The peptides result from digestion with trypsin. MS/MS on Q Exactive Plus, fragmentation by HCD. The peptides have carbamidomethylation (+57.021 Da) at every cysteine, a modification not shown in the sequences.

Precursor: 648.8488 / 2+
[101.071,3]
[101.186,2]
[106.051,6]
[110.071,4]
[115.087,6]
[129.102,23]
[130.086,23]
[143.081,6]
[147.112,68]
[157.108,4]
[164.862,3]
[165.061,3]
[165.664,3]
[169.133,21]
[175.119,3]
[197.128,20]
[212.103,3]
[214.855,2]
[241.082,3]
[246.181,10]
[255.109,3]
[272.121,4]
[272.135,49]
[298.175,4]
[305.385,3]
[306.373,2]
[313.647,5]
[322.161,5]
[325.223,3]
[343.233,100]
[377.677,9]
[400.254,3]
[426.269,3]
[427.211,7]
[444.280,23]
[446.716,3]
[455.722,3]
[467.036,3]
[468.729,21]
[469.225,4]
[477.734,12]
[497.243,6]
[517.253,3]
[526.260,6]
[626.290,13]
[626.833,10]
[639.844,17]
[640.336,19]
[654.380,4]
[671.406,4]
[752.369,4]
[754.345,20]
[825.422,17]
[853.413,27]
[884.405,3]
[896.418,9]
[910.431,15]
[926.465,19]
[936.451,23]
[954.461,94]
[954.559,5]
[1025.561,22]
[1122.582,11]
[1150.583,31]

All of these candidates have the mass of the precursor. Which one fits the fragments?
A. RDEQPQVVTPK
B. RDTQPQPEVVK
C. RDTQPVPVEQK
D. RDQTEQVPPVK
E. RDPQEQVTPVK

Selected: E, RDPQEQVTPVK.

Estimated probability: 99%
Peaks accounted for: 101.071 is immonium Q | 129.102 is y1-H2O | 130.086 is y1-NH3 | 147.112 is y1 | 169.133 is int(PV-CO) | 197.128 is int(PV) | 246.181 is y2 | 255.109 is b2-NH3 | 272.135 is b2 | 298.175 is int(VTP) | 313.647 is b5²⁺ | 325.223 is y3-H2O | 343.233 is y3 | 377.677 is b6²⁺ | 426.269 is y4-H2O | 427.211 is b7²⁺ | 444.280 is y4 | 468.729 is b8-H2O²⁺ | 469.225 is b8-NH3²⁺ | 477.734 is b8²⁺ | 497.243 is b4 | 517.253 is b9-H2O²⁺ | 526.260 is b9²⁺ | 626.290 is b5 | 639.844 is precursor-H2O²⁺ | 640.336 is precursor-NH3²⁺ | 654.380 is y6-NH3 | 671.406 is y6 | 754.345 is b6 | 825.422 is a7 | 853.413 is b7 | 926.465 is a8 | 936.451 is b8-H2O | 954.461 is b8 | 1025.561 is y9 | 1122.582 is y10-H2O | 1150.583 is b10